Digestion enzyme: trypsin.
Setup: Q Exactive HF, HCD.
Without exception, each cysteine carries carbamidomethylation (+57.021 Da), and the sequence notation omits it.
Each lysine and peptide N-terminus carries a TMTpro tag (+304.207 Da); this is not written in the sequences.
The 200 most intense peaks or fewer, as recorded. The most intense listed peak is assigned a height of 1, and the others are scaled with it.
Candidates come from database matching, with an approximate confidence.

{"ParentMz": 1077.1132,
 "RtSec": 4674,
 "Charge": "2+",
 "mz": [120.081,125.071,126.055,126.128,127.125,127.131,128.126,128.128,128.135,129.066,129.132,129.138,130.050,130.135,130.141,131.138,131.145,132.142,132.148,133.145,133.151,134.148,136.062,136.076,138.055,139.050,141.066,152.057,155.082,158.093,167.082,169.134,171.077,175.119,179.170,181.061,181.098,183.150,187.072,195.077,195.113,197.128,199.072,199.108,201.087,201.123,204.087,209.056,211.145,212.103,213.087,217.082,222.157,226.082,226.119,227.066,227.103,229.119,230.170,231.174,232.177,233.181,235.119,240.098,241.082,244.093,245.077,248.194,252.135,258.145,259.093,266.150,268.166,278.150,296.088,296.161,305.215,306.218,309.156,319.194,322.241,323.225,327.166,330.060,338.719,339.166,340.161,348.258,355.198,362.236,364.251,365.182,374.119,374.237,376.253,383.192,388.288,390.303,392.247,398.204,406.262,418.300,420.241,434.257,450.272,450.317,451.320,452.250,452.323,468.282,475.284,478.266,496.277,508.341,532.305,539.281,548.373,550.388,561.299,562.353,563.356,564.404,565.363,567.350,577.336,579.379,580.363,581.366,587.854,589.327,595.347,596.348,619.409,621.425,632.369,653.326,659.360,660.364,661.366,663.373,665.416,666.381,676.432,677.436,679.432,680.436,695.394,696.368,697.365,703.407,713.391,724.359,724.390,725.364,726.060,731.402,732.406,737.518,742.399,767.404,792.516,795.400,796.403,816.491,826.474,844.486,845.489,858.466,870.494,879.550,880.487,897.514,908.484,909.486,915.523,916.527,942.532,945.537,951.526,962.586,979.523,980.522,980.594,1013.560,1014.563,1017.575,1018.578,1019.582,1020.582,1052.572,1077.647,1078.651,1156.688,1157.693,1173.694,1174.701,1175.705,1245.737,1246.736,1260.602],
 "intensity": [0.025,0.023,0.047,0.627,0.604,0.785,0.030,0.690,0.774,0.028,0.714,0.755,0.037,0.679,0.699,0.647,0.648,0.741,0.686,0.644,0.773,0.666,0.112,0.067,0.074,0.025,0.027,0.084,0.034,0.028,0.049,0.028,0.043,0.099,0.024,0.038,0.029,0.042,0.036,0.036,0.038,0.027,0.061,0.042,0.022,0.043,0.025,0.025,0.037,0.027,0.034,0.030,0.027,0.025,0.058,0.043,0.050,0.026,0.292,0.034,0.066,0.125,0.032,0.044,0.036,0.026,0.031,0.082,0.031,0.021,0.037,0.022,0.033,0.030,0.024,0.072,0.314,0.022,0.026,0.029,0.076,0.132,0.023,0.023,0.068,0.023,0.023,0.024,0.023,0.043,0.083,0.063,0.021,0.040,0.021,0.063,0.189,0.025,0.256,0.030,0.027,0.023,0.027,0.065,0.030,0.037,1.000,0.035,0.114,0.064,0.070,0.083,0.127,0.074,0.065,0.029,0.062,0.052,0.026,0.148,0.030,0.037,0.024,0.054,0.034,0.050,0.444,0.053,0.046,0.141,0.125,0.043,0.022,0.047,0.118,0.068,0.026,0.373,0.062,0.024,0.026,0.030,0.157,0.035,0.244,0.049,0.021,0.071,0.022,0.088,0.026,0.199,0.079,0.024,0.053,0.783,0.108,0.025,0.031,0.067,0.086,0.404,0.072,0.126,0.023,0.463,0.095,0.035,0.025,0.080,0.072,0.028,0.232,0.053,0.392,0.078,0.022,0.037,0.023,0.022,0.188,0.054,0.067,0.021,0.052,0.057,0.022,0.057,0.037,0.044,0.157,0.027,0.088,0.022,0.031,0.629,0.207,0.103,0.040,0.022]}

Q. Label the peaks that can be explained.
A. 451.320 y1+, 580.363 y2+, 679.432 y3+, 792.516 y4+, 879.550 y5+, 980.594 y6+, 1174.701 y8+, 587.854 y8++, 1245.737 y9+, 392.247 b1+, 539.281 b2+, 653.326 b4+, 724.359 b5+, 795.400 b6+, 908.484 b7+, 979.523 b8+, 562.353 y2-H2O+, 962.586 y6-H2O+, 1156.688 y8-H2O+, 475.284 b2-CH4SO+, 532.305 b3-CH4SO+, 589.327 b4-CH4SO+, 660.364 b5-CH4SO+, 731.402 b6-CH4SO+, 844.486 b7-CH4SO+, 915.523 b8-CH4SO+, 364.251 a1+, 696.368 a5+, 767.404 a6+, 880.487 a7+, 951.526 a8+, 266.150 internal APP, 278.150 internal PPT-H2O, 296.161 internal PPT, 383.192 internal PPTS, 496.277 internal PPTSL, 595.347 internal PPTSLV, 305.215 intact tag, 126.128 reporter ion, 127.125 reporter ion, 127.131 reporter ion, 128.126 reporter ion, 128.128 reporter ion, 128.135 reporter ion, 129.132 reporter ion, 129.138 reporter ion, 130.135 reporter ion, 130.141 reporter ion, 131.138 reporter ion, 131.145 reporter ion, 132.142 reporter ion, 132.148 reporter ion, 133.145 reporter ion, 133.151 reporter ion, 134.148 reporter ion, 306.218 intact tag 13C, 452.323 y1+ 13C, 563.356 y2-H2O+ 13C, 581.366 y2+ 13C, 596.348 internal PPTSLV 13C, 661.366 b5-CH4SO+ 13C, 680.436 y3+ 13C, 697.365 a5+ 13C, 725.364 b5+ 13C, 732.406 b6-CH4SO+ 13C, 796.403 b6+ 13C, 845.489 b7-CH4SO+ 13C, 909.486 b7+ 13C, 916.527 b8-CH4SO+ 13C, 980.522 b8+ 13C, 1157.693 y8-H2O+ 13C, 1175.705 y8+ 13C, 1246.736 y9+ 13C

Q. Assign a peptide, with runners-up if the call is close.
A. SM[Oxidation]GGAAIAPPTSLVEK [99%]

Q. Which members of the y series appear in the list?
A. y1, y2, y3, y4, y5, y6, y8 and y9.

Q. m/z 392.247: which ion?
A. The peak at m/z 392.247 is b1+: the first residue (S), charge 1+.